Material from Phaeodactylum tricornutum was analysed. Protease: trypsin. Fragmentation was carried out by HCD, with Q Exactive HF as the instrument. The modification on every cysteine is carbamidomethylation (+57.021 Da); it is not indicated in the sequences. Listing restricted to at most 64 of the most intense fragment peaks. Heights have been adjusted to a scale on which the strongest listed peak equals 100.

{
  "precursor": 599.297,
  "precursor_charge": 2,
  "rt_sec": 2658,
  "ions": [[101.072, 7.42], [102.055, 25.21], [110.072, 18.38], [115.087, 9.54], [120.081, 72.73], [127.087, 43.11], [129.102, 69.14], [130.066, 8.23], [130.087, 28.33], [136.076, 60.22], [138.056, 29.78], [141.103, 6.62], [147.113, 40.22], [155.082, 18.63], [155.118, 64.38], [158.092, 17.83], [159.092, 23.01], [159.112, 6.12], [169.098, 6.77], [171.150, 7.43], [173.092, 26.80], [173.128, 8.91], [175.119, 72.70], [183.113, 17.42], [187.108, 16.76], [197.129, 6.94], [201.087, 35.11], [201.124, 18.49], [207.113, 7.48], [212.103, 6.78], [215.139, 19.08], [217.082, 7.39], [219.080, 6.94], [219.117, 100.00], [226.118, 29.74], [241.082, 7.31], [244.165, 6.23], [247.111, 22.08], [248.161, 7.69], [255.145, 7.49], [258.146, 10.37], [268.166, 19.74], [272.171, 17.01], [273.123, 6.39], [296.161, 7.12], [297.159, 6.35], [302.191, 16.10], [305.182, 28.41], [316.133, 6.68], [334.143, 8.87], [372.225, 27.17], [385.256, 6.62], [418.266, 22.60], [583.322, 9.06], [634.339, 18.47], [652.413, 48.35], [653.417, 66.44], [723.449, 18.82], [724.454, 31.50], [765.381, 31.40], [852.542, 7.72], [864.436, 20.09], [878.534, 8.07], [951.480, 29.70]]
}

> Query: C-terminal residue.
Residue: lysine (K).

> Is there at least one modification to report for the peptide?
Yes, specifically oxidation on M1.

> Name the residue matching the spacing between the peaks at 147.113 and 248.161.
The two peaks differ by 101.048; this matches threonine (T), residue mass 101.048.

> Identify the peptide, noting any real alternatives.
- M(ox)VSVMSELGTK (almost certain)

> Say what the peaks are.
102.055 [E immonium], 129.102 [y1-H2O], 130.087 [y1-NH3], 147.113 [y1], 183.113 [b2-CH4SO], 219.117 [a2], 247.111 [b2], 248.161 [y2], 305.182 [y3], 316.133 [b3-H2O], 334.143 [b3], 418.266 [y4], 634.339 [y6], 765.381 [y7], 951.480 [y9]

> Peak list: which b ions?
b2 and b3.